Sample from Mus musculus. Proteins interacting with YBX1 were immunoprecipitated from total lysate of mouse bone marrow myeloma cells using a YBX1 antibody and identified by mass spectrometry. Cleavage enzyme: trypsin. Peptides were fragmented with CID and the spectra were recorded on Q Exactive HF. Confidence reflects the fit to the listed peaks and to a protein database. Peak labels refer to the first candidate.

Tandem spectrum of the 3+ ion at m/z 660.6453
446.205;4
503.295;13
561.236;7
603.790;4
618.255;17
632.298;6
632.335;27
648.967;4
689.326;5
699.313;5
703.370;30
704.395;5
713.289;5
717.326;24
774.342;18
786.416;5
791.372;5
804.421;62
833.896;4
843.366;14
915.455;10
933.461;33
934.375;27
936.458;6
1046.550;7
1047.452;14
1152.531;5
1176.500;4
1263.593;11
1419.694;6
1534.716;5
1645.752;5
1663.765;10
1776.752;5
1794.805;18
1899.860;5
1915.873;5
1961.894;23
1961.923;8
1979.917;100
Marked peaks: 503.295: y4, 632.335: y5 +E, 703.370: y6 +A, 804.421: y7 +T, 933.461: y8 +E, 1046.550: y9 +L, 603.790: y10^2 +C(+57.02), 1263.593: y11 +G, 632.298: y11^2, 1419.694: y13 +GV, 1534.716: y14 +D, 1663.765: y15 +E, 1794.805: y16 +M, 446.205: b3 +(+57.02)-KME, 561.236: b4 +D, 618.255: b5 +G, 717.326: b6 +V, 774.342: b7 +G, 934.375: b8 +C(+57.02), 1047.452: b9 +L, 1176.500: b10 +E, 786.416: y7-H2O, 915.455: y8-H2O, 1645.752: y15-H2O, 699.313: b6-H2O, 689.326: a6, 1979.917: parent
Best candidate: (+57.02)-KMEDGVGC(+57.02)LETAEEAKR [65%]; K(+57.02)MEDGVGC(+57.02)LETAEEAKR [15%]; KM(+57.02)EDGVGC(+57.02)LETAEEAKR [5%]
Same sequence; the site is what is uncertain.
Protein match: Myosin-9 (Myh9, Q8VDD5)
Residues: 1372-1388
Measured neutral mass: 1978.914 Da